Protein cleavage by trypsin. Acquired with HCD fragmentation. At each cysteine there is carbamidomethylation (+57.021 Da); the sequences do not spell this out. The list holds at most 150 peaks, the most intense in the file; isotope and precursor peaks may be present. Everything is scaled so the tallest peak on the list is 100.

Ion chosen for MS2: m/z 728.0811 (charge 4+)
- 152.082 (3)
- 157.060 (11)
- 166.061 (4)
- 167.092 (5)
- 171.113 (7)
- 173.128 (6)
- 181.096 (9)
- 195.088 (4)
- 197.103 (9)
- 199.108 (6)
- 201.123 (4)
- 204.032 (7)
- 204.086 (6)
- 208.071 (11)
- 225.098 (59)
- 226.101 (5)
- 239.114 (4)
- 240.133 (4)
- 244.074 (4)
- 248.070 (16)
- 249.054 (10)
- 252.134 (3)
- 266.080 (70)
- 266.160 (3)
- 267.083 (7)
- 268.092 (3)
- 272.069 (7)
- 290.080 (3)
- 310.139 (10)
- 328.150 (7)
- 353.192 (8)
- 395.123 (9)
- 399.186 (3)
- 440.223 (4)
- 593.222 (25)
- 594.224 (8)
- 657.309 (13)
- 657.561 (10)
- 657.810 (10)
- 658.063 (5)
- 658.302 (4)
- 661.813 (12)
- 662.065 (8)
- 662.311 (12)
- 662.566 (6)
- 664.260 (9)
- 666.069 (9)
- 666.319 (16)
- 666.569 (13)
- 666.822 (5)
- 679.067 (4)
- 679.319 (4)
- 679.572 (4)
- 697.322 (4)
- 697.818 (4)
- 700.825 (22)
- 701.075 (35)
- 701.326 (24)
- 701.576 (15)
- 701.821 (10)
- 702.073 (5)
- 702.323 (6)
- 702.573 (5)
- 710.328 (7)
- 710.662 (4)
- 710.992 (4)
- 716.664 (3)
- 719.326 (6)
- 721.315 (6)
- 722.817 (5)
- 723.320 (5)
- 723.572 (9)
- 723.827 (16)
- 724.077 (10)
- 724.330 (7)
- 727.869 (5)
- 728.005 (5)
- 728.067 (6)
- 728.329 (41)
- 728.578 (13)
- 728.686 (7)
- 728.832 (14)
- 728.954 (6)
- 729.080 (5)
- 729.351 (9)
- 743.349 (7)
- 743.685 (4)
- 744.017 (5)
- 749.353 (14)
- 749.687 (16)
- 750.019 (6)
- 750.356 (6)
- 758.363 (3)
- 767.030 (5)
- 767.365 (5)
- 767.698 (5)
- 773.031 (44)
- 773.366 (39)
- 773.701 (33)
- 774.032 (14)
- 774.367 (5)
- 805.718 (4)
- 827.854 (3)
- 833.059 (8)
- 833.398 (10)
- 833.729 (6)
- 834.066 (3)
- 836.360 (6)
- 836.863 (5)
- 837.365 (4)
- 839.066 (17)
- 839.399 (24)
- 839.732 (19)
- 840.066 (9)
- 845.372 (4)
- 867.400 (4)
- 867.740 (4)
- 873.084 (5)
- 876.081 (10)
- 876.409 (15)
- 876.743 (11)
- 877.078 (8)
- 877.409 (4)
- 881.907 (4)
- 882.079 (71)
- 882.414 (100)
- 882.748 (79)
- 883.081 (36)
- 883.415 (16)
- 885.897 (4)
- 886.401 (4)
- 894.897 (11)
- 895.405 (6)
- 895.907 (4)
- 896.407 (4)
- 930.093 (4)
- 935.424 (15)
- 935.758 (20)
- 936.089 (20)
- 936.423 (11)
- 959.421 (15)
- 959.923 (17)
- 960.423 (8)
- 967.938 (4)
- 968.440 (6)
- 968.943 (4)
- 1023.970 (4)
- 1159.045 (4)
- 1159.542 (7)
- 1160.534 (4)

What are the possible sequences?
#1 SHKSYSCQVTHEGSTVEKTVAPTECS (prob. 99%)

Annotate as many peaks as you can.
int VA: 171.113
int VT-CO: 173.128
int PT-H2O: 181.096
a2: 197.103
int PT: 199.108
int VT: 201.123
b2: 225.098
b2 13C: 226.101
int TH: 239.114
y2-H2O: 248.070
y2: 266.080
int HK: 266.160
y2 13C: 267.083
int EC-H2O: 272.069
int EC: 290.080
int PTE-H2O: 310.139
int PTE: 328.150
b3: 353.192
y3: 395.123
int APTE: 399.186
b4: 440.223
y5: 593.222
y5 13C: 594.224
y6: 664.260
b12^2: 722.817
b12^2 13C: 723.320
precursor-H2O^4: 723.572
precursor-NH3^4: 723.827
precursor-NH3^4 13C: 724.077
precursor-NH3^4 13C2: 724.330
b20^3: 749.353
b20^3 13C: 749.687
b20^3 13C2: 750.019
b20^3 13C3: 750.356
b21^3: 773.031
b21^3 13C: 773.366
b21^3 13C2: 773.701
b21^3 13C3: 774.032
b15-H2O^2: 836.360
b15-H2O^2 13C: 836.863
b15-H2O^2 13C2: 837.365
b23^3: 839.066
b23^3 13C: 839.399
b23^3 13C2: 839.732
b23^3 13C3: 840.066
b15^2: 845.372
b24^3: 882.079
b24^3 13C: 882.414
b24^3 13C2: 882.748
b24^3 13C3: 883.081
b16-H2O^2: 885.897
b16-H2O^2 13C: 886.401
b16^2: 894.897
b16^2 13C: 895.405
b16^2 13C2: 895.907
b16^2 13C3: 896.407
b25^3: 935.424
b25^3 13C: 935.758
b25^3 13C2: 936.089
b25^3 13C3: 936.423
b17^2: 959.421
b17^2 13C: 959.923
b17^2 13C2: 960.423
b21^2: 1159.045
b21^2 13C: 1159.542